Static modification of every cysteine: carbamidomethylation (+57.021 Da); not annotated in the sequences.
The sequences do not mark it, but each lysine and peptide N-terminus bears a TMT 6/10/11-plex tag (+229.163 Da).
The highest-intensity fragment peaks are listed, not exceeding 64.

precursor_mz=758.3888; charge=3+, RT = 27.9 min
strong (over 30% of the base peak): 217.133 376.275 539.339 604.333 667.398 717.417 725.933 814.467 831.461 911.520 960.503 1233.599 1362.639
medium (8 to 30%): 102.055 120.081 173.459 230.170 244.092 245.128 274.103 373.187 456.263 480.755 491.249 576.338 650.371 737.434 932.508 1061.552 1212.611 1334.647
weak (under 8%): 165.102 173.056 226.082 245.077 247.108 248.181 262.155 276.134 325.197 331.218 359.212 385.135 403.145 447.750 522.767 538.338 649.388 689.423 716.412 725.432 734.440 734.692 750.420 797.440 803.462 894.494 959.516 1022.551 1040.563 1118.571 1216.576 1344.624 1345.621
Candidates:
- TCLLNETGDEPFQYK | 99%
Modified residues: only the fixed ones
Calculated mass: 2272.1451 Da
Share of listed intensity explained: 87%
Bond coverage: 14 of 14
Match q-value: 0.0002
Source protein: Glutamine synthetase (GLUL, P15104)
Position in protein: 358-372
Species: Homo sapiens
Residues the ladder does not order: none
Peak assignments: 376.28 [y1], 539.34 [y2], 667.40 [y3], 814.47 [y4], 911.52 [y5], 456.26 [y5++], 1040.56 [y6], 1212.61 [y8], 331.22 [b1], 491.25 [b2], 604.33 [b3], 717.42 [b4], 831.46 [b5], 960.50 [b6], 1061.55 [b7], 1118.57 [b8], 1233.60 [b9], 1362.64 [b10], 649.39 [y3-H2O], 650.37 [y3-NH3], 797.44 [y4-NH3], 894.49 [y5-NH3], 447.75 [y5-NH3++], 1022.55 [y6-H2O], 1216.58 [b9-NH3], 1344.62 [b10-H2O], 1345.62 [b10-NH3], 576.34 [a3], 689.42 [a4], 803.46 [a5], 932.51 [a6], 1334.65 [a10], 173.06 [int(GD)], 217.13 [int(PF-CO)], 226.08 [int(NE-H2O)], 244.09 [int(NE)], 245.08 [int(DE)], 245.13 [int(PF)], 274.10 [int(TGD)], 276.13 [int(FQ)], 373.19 [int(PFQ)], 403.15 [int(ETGD)], 102.06 [imm(E)], 120.08 [imm(F)], 230.17 [tag ion]

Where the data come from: Sampled organism(s): Homo sapiens. Conditions of this sample: material: sperm from semen; clinical group: normal. Digestion enzyme: trypsin. Fragment spectra were generated by HCD and measured on Orbitrap Fusion.